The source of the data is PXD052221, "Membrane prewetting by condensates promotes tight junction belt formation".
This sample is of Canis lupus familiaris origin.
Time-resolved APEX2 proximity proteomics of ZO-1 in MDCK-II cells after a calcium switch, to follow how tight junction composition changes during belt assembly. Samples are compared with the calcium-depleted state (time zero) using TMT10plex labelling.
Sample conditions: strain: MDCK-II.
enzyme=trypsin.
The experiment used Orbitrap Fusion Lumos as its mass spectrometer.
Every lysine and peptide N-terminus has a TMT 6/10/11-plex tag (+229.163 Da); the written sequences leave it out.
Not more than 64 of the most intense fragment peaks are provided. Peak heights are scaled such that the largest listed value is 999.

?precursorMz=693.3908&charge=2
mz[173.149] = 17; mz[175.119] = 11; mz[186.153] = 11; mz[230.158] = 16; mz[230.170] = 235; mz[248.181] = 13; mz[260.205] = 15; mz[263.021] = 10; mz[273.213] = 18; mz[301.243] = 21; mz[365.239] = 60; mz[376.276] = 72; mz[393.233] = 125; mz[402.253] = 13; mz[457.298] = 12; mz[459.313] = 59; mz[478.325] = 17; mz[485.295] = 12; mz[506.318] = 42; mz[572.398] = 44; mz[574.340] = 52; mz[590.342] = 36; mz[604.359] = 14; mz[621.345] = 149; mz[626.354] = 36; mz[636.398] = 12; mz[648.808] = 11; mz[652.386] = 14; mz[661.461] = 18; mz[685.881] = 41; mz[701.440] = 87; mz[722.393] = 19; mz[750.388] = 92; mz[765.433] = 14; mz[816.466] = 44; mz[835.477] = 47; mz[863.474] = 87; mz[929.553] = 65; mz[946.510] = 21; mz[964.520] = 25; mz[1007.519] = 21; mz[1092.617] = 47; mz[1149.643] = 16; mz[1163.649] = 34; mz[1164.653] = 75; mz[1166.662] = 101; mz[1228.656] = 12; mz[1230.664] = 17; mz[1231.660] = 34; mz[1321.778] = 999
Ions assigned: 376.276 -> y_1, 636.398 -> y_3, 765.433 -> y_4, 393.233 -> b_1, 506.318 -> b_2, 621.345 -> b_3, 750.388 -> b_4, 863.474 -> b_5, 459.313 -> y_2-CH4SO, 572.398 -> y_3-CH4SO, 701.440 -> y_4-CH4SO, 816.466 -> y_5-CH4SO, 929.553 -> y_6-CH4SO, 946.510 -> b_6-CH4SO, 365.239 -> a_1, 478.325 -> a_2, 722.393 -> a_4, 835.477 -> a_5, 230.170 -> tag ion
Leading candidate: YLDELM[+15.9949]K
Assignment confidence: 99%
Other possibilities: none close
Modified residues: oxidation on M6
Monoisotopic mass: 1384.7678 Da
Mass error: -0.5 ppm
Matched intensity: 42%
Cleavages seen: 6 of 6
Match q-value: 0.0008
Source protein: Ras GTPase-activating-like protein IQGAP1 (IQGAP1, A0A8C0RAA7)
Order not shown by the fragments: none